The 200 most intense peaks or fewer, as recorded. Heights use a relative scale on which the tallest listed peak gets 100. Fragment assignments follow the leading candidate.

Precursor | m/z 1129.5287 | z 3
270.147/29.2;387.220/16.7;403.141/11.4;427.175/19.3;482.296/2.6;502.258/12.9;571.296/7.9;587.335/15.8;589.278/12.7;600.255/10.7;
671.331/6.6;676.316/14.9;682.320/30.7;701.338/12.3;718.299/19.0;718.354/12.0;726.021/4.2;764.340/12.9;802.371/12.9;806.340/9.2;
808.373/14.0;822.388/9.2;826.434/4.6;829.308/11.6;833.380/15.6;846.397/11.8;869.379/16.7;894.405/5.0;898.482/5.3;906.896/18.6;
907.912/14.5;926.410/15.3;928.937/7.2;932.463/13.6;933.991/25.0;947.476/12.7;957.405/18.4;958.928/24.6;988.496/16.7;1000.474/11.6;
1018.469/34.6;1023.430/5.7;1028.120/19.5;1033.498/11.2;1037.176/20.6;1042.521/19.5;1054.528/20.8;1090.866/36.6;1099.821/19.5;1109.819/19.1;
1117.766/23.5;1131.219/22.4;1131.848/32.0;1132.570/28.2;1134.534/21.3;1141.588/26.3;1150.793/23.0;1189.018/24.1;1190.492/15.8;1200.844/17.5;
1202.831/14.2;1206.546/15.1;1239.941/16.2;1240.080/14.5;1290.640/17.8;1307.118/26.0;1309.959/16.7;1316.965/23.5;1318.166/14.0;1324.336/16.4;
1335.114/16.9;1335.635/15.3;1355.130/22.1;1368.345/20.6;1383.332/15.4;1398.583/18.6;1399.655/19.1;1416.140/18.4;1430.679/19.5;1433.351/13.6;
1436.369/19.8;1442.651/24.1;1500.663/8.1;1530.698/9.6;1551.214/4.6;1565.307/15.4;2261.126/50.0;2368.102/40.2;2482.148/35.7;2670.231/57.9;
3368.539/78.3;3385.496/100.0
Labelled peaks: b4 = 387.220 | b5 = 502.258 | b6 = 589.278 | y13^2+ = 718.299 | y7 = 764.340 | y15-18^2+ = 806.340 | b10-18 = 1000.474 | b10 = 1018.469 | y19^2+ = 1023.430 | y24^2+ = 1307.118 | y25^2+ = 1335.635 | y26^2+ = 1399.655 | y28^2+ = 1500.663 | y29^2+ = 1551.214 | y23 = 2482.148 | y25 = 2670.231
Proposed peptide: SVVTDSQGMLIPLMTPSGHPVC[Carbamidomethyl]N[Deamidated]AESWGDSGR
Confidence: 0.20
Alternative assignments: SVVTDSQGMLIPLMTPSGHPVC[Carbamidomethyl]NAESWGDSGR isolated at M+1, 0.05; SVVTDSQ[Deamidated]GMLIPLMTPSGHPVC[Carbamidomethyl]NAESWGDSGR, 0.05; none of these, 0.70
Measured neutral mass: 3385.564 Da

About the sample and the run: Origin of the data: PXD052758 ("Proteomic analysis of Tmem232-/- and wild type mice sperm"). The sample is from Mus musculus. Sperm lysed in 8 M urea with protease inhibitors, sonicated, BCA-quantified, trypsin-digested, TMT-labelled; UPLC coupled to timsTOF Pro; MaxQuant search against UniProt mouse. The sample: material: sperm from caudal epididymis; time: 8 weeks old; multiplexed genotypes: Tmem232 knockout and wild type. Proteins were proteolysed with trypsin. Instrument for these spectra: timsTOF Pro. Multiply charged fragments may be listed at their singly charged m/z, since the data were charge-deconvoluted.